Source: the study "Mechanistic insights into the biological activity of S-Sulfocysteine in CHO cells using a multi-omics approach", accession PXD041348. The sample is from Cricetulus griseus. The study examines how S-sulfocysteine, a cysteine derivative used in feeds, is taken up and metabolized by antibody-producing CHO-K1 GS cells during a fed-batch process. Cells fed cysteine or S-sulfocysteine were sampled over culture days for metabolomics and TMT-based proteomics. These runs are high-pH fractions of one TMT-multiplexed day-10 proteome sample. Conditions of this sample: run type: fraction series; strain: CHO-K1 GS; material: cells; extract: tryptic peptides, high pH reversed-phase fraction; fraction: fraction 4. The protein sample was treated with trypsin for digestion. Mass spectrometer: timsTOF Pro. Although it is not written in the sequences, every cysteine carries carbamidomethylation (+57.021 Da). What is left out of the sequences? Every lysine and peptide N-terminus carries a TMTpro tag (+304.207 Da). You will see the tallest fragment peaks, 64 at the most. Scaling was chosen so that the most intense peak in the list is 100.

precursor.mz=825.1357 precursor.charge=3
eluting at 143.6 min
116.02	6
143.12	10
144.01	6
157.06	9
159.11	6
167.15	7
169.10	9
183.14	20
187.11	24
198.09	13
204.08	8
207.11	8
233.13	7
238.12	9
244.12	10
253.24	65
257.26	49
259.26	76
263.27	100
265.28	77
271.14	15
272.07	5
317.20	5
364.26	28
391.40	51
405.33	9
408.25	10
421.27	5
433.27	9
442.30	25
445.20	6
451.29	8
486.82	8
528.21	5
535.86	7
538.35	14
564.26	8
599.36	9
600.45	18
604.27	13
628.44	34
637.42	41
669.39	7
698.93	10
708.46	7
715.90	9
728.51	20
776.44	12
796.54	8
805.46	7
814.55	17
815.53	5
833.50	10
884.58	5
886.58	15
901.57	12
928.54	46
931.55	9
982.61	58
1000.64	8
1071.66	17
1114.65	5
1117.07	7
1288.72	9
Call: LPIVSSVACGASVGYAVSK
Estimated confidence: 0.99
Competing matches: none
Modifications: only the fixed ones; Elemental formula: C98[13C]14H187N23[15N]4O32S; Calculated monoisotopic mass: 2472.3907 Da; Intensity explained: 15%; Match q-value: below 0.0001; From protein: Regulator of chromosome condensation (Rcc1, A0A9J7JUE9); Species: Cricetulus griseus; Precursor neutral mass: 2472.385 Da; Stretches of unproven order: L1-I3, V4-S6, A8-G10, S12-V13, G14-Y15, S18-K19
Identified fragments:
m/z 538.35: y2
m/z 637.42: y3
m/z 708.46: y4
m/z 928.54: y6
m/z 1114.65: y8
m/z 628.44: b3
m/z 901.57: b6
m/z 1000.64: b7
m/z 1288.72: b10